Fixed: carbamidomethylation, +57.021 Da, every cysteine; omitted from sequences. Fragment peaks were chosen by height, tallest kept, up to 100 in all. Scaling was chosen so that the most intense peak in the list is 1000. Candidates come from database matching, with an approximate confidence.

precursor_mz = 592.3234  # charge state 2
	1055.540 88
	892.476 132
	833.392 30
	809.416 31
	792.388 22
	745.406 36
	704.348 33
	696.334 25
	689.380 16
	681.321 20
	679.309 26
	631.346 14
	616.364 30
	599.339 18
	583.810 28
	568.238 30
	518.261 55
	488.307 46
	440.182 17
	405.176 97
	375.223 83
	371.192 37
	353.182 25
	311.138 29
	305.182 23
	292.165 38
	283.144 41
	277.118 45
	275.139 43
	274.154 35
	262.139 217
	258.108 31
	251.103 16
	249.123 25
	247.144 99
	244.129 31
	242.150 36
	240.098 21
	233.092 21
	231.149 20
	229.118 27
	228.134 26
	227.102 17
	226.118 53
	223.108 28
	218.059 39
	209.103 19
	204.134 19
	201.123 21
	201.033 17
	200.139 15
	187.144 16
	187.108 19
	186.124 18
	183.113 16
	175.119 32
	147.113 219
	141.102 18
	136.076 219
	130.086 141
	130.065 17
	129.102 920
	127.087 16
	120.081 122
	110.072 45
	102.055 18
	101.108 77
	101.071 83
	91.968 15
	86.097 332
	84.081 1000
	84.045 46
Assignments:
y1 +K: 147.113
y2 +D: 262.139
y3 +I: 375.223
y4 +L: 488.307
y5 +Q: 616.364
y6 +E: 745.406
y7 +F: 892.476
y8 +Y: 1055.540
b2 +KY: 292.165
b5 +FEQ: 696.334
b6 +L: 809.416
y1-H2O: 129.102
y1-NH3: 130.086
y2-H2O: 244.129
y5-NH3: 599.339
b2-H2O: 274.154
b2-NH3: 275.139
b5-NH3: 679.309
b6-NH3: 792.388
a1: 101.108
parent-NH3++: 583.810
internal EQL-H2O: 353.182
internal EQL: 371.192
internal FEQ: 405.176
internal YFE: 440.182
internal FEQL: 518.261
internal YFEQ: 568.238
immonium E-H2O: 84.045
immonium K-NH3: 84.081
immonium L/I: 86.097
immonium Q: 101.071
immonium E: 102.055
immonium F: 120.081
immonium Y: 136.076
Candidate: KYFEQLIDK
How sure: 99%
Monoisotopic mass: 1182.6285 Da
Precursor error: +3.2 ppm
Bonds covered: 8 of 8
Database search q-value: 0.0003
Stretches of unproven order: none

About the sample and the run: Peptides were produced with trypsin as the protease. Spectra were recorded on Q Exactive using HCD fragmentation.